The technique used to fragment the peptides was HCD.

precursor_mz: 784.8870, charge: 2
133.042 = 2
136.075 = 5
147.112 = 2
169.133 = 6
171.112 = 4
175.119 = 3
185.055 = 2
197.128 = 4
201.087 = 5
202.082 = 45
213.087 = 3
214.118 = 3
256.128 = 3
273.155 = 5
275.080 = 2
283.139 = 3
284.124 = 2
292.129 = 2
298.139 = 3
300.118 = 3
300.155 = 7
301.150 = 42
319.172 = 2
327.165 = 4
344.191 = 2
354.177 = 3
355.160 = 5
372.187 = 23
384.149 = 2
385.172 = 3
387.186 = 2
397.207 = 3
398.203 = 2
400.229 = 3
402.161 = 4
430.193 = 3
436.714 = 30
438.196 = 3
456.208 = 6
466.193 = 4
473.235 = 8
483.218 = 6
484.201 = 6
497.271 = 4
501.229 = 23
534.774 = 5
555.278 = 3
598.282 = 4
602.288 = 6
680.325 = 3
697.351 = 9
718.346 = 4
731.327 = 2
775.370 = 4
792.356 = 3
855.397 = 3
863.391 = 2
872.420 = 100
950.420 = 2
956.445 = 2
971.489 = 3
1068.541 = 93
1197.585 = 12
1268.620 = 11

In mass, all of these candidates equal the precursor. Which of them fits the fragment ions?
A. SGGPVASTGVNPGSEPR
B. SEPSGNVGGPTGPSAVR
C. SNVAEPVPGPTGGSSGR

(C)

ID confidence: 0.99
Ions assigned: 175.12 = y1 +R; 319.17 = y3 +SG; 718.35 = y8; 775.37 = y9 +G; 872.42 = y10 +P; 436.71 = y10²⁺; 971.49 = y11 +V; 1068.54 = y12 +P; 534.77 = y12²⁺; 1197.59 = y13 +E; 1268.62 = y14 +A; 202.08 = b2 +SN; 301.15 = b3 +V; 372.19 = b4 +A; 501.23 = b5 +E; 598.28 = b6 +P; 697.35 = b7 +V; 855.40 = y10-NH3; 185.06 = b2-NH3; 283.14 = b3-H2O; 284.12 = b3-NH3; 354.18 = b4-H2O; 355.16 = b4-NH3; 483.22 = b5-H2O; 484.20 = b5-NH3; 680.33 = b7-NH3; 273.16 = a3; 344.19 = a4; 473.24 = a5; 169.13 = int(PV-CO); 171.11 = int(VA); 197.13 = int(PV); 201.09 = int(AE); 214.12 = int(NV); 256.13 = int(GPT); 298.14 = int(AEP); 300.16 = int(VAE); 397.21 = int(VAEP)